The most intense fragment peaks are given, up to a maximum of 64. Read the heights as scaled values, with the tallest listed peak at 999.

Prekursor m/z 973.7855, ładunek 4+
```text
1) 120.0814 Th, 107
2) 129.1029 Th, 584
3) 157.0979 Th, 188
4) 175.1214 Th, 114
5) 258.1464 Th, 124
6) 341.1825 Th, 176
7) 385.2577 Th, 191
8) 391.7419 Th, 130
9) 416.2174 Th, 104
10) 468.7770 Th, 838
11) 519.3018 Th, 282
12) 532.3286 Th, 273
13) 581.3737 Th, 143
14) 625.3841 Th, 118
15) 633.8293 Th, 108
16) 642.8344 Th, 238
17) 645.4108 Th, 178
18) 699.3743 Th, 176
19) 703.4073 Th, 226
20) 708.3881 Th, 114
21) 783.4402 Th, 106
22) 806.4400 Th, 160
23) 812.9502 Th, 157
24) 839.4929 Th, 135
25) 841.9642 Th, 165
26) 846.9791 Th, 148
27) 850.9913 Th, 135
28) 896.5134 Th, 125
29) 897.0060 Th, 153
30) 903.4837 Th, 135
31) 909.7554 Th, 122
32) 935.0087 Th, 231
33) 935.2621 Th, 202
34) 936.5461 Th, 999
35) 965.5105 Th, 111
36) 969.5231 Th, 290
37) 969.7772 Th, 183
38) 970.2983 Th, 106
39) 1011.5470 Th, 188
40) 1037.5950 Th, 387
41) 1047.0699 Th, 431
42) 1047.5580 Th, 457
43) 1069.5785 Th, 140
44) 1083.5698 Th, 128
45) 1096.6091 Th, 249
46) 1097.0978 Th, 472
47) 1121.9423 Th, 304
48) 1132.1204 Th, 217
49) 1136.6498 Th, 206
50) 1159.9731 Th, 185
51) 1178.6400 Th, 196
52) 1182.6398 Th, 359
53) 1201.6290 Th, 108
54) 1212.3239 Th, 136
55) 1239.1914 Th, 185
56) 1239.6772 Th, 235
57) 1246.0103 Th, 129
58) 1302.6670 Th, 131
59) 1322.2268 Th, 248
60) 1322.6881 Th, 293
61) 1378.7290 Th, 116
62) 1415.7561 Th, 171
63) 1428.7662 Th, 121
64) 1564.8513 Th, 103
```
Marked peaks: y1 +R at 175.1214, y3 +PL at 385.2577, y4 +F at 532.3286, y5 +I at 645.4108, y6 2+ +H at 391.7419, y7 +G at 839.4929, y8 +P at 936.5461, y8 2+ at 468.7770, y9 +T at 1037.5950, y9 2+ at 519.3018, y11 2+ +IV at 625.3841, y14 +AED at 1564.8513, y15 2+ +K at 846.9791, y16 2+ +V at 896.5134, y18 2+ +DD at 1011.5470, y19 2+ +A at 1047.0699, y20 2+ +V at 1096.6091, y21 2+ +A at 1132.1204, y22 2+ +T at 1182.6398, y23 2+ +L at 1239.1914, y32 3+ at 1121.9423, y34 3+ +GI at 1178.6400, y35 3+ +T at 1212.3239, y36 3+ +T at 1246.0103, b2 +GV at 157.0979, b3 +T at 258.1464, b5 +TG at 416.2174, b13 at 1201.6290, b14 +T at 1302.6670, b15 +I at 1415.7561, b15 2+ at 708.3881, b28 2+ at 1378.7290, b4-H2O at 341.1825, b14-H2O 2+ at 642.8344, b15-H2O 2+ at 699.3743, b17-H2O 2+ at 806.4400, b18-H2O 2+ at 841.9642, a2 at 129.1029, precursor-NH3 4+ at 969.5231, immonium F at 120.0814, precursor-NH3 4+ isotope at 969.7772
Assignment: GVTTGISAADRATTILTAVADDVKAEDIVTPGHIFPLR, confident
Calculated mass: 3891.0742 Da | Precursor mass error: +9.9 ppm | Intensity explained: 68% | Cleavages seen: 26 of 37 | Neutral mass: 3891.113 Da | Order not shown by the fragments: G1-V2, S7-T13, A25-D27, P36-L37

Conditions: Species listed for the study: Nitratidesulfovibrio vulgaris str. Hildenborough and Methanococcus maripaludis S2. Sample details: material: whole cells; medium: CCMA medium, anaerobic, 37 °C; time: stationary phase. enzyme=trypsin. These are HCD spectra acquired on Orbitrap Exploris 480.